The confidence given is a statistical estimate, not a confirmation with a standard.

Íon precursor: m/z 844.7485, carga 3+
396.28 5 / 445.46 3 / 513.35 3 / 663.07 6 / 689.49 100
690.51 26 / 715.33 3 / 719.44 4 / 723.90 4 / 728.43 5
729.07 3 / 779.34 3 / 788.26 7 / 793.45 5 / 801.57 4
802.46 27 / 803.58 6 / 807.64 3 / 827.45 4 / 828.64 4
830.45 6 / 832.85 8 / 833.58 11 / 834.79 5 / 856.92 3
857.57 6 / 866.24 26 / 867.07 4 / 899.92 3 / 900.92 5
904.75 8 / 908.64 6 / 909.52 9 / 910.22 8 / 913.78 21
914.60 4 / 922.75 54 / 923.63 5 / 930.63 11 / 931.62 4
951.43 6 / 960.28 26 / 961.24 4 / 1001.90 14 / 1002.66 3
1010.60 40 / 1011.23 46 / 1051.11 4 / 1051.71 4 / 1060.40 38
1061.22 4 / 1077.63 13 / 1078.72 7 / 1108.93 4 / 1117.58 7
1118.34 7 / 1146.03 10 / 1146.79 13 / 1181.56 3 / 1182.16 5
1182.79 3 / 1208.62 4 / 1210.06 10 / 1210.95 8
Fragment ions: 689.49 y7+ | 922.75 b17++ | 1010.60 y18++ | 1060.40 y19++ | 802.46 y8+ | 960.28 y17++ | 866.24 b16++ | 690.51 y7+ iso1 | 1001.90 y18-H2O++ or y18-NH3++ | 1077.63 y10+ | 930.63 y9+ | 1210.06 y23++ | 1146.03 y21++ | 909.52 y16++ | 1078.72 y10+ iso1 | 1117.58 y20++ | 663.07 b13++ | 803.58 y8+ iso1 | 830.45 b9+ | 396.28 b5-H2O+ | 728.43 b14++ | 931.62 y9+ iso1 | 723.90 y13++ | 1208.62 y11+ | 445.46 y5+ | 513.35 b6+
Peptide: IGAGDVTTDQQHTMFQLPFGAAAR
Confidence: firm, 99%
Could also be: nothing close
Modifications: none
Elemental formula: C110H170N32O35S
Explained intensity: 65%
Bond coverage: 15 of 23
Source protein: Porin family protein (DW011_12395, A0A0P0FET4)
Position in protein: 92-115
Precursor neutral mass: 2531.224 Da
Order not fixed by the main ion series: G2-A3, H12-T13, P18-F19, G20-R24

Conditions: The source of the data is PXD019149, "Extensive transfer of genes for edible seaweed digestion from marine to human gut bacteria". Biological source: Bacteroides thetaiotaomicron. Conditions of this sample: strain: 3731. Enzymatic digestion was performed using trypsin. Instrument = LTQ Orbitrap Classic; fragmentation = CID. Fragment m/z values are accurate only to about 0.5.